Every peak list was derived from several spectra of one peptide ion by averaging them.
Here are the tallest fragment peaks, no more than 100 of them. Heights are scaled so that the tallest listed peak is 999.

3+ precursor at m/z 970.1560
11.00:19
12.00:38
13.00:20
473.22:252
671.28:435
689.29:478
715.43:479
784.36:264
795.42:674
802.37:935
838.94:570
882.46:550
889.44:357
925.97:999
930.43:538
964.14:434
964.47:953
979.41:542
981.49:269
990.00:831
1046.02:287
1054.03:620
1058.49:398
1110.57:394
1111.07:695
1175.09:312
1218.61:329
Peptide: EITESELQQSSSPNAEVGHAVPSISLAK - 0.90
Modifications: none
Formula: C123H202N34O47
Calculated monoisotopic mass: 2907.4462 Da
Share of listed intensity explained: 93%
Bond coverage: 11 of 27
Annotated peaks: 473.22 b4, 671.28 b6-H2O, 689.29 b6, 715.43 y7, 784.36 b7-H2O, 795.42 y16²⁺, 802.37 b7, 838.94 y17²⁺, 882.46 y18²⁺, 889.44 y26³⁺, 925.97 y19²⁺, 930.43 b8, 964.14 p-H2O³⁺, 964.47 p-NH3³⁺, 981.49 y20-NH3²⁺, 990.00 y20²⁺, 1054.03 y21²⁺, 1058.49 b9, 1110.57 y22²⁺, 1111.07 y22²⁺ M+1, 1175.09 y23²⁺, 1218.61 y24²⁺

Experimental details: Sample source (organism): Zea mays. Precursors were fragmented using CID.